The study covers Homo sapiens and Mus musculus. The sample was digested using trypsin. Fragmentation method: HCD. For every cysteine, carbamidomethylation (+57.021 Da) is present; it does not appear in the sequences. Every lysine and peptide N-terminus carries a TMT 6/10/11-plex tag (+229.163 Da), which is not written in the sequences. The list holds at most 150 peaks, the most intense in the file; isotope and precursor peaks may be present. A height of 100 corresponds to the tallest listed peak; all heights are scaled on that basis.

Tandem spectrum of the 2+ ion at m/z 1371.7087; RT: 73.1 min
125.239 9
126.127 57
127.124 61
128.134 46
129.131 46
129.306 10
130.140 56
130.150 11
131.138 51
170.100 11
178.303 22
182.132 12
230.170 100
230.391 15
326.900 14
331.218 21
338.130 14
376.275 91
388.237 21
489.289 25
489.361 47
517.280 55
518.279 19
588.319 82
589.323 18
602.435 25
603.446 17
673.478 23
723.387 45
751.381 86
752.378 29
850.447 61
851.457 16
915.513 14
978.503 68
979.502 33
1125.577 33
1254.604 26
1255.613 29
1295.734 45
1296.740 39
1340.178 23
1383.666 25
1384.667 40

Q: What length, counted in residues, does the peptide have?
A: Residues: 20.

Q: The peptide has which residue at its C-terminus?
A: Residue: lysine (K).

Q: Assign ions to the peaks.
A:
126.127	tag reporter
127.124	tag reporter
128.134	tag reporter
129.131	tag reporter
130.140	tag reporter
131.138	tag reporter
230.170	intact tag
331.218	b1
376.275	y1
388.237	b2
489.289	a3
489.361	y2
517.280	b3
518.279	b3 13C
588.319	b4
589.323	b4 13C
602.435	y3
673.478	y4
723.387	a5
751.381	b5
752.378	b5 13C
850.447	b6
851.457	b6 13C
978.503	b7
979.502	b7 13C
1125.577	b8
1254.604	b9
1255.613	b9 13C
1383.666	b10
1384.667	b10 13C

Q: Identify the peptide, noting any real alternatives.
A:
* TGEAYVQFEEPEM[Oxidation]ANQALLK 99%